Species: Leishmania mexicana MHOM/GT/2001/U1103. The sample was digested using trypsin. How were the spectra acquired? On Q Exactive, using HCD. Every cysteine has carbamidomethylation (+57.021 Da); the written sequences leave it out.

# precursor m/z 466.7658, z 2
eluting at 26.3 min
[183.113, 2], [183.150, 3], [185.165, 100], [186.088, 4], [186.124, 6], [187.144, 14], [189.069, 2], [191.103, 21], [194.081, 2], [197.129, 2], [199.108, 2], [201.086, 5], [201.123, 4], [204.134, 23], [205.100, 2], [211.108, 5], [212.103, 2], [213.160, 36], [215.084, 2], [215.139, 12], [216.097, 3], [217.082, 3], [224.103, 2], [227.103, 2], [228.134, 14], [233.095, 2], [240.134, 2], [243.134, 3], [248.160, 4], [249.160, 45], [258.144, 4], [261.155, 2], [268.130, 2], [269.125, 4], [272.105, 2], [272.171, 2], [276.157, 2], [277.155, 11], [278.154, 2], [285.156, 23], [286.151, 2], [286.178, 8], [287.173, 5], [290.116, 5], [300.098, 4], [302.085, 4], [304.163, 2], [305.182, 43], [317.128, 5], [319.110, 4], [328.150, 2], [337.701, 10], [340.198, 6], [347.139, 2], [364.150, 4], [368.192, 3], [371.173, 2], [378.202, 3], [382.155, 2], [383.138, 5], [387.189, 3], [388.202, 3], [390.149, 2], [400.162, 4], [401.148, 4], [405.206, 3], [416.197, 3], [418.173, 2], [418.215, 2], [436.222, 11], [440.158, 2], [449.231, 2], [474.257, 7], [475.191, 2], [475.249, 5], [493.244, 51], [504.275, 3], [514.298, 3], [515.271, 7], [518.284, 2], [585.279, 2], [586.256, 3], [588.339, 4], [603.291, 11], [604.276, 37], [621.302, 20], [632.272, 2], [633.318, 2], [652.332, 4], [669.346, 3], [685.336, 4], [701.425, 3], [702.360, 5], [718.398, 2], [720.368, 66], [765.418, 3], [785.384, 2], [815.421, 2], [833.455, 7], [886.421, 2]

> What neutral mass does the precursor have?
931.517 Da. Working: subtract the proton mass 1.00728 from the m/z, then multiply by 2.

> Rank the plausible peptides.
VIVQGMTGK
Est. probability: 99%

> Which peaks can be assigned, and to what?
185.165 = a2, 720.368 = y7, 493.244 = y5, 305.182 = y3, 604.276 = y6-17, 213.160 = b2, 204.134 = y2, 285.156 = VQG internal, 621.302 = y6, 228.134 = VQ internal, 603.291 = y6-18, 436.222 = y4, 833.455 = y8, 186.124 = y2-18, 317.128 = QGM internal, 287.173 = y3-18, 290.116 = GMT internal, 702.360 = y7-18, 186.088 = QG internal, 416.197 = VQGM internal, 189.069 = GM internal, 418.173 = QGMT internal, 272.105 = GMT-18 internal, 205.100 = MT-28 internal, 215.084 = MT-18 internal, 418.215 = y4-18, 347.139 = GMTG internal, 233.095 = MT internal

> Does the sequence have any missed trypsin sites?
Zero.